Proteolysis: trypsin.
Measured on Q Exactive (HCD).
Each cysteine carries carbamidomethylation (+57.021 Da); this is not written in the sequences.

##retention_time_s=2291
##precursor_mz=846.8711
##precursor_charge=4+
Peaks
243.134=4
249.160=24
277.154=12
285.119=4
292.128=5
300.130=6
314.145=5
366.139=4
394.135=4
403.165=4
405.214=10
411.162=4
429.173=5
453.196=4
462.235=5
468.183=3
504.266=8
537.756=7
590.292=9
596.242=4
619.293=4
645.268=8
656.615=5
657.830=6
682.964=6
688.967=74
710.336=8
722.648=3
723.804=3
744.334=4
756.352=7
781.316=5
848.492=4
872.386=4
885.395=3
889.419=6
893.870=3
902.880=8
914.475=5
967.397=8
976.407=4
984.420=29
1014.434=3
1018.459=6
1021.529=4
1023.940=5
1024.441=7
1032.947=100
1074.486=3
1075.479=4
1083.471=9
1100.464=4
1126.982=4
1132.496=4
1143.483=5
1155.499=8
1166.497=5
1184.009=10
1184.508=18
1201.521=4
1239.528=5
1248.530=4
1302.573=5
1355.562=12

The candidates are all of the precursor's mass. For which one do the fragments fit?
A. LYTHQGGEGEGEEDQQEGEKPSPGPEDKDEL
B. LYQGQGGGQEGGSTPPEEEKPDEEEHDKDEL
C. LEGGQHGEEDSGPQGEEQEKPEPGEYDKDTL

The answer is B. Count the b and y ions that match: 3 for A, 25 for B and 3 for C.

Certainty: 99%
Peak annotations: 243.134 = y2-H2O; 249.160 = a2; 277.154 = b2; 292.128 = YQ internal; 300.130 = GQGG internal; 314.145 = QGQ internal; 405.214 = b3; 453.196 = PPEE internal; 462.235 = b4; 504.266 = y4; 590.292 = b5; 619.293 = y5; 656.615 = y16^3; 688.967 = y17^3; 710.336 = PPEEEK internal; 722.648 = y18^3; 744.334 = b8-NH3; 756.352 = y6; 872.386 = b9-NH3; 885.395 = y7; 889.419 = b9; 984.420 = y16^2; 1014.434 = y8; 1018.459 = b10; 1023.940 = y17-H2O^2; 1024.441 = y17-NH3^2; 1032.947 = y17^2; 1075.479 = b11; 1083.471 = y18^2; 1126.982 = y19^2; 1132.496 = b12; 1143.483 = y9; 1155.499 = y20^2; 1184.009 = y21^2; 1184.508 = y21^2 isotope; 1201.521 = b13-H2O; 1239.528 = y22-H2O^2; 1248.530 = y22^2; 1302.573 = b14-H2O; 1355.562 = y11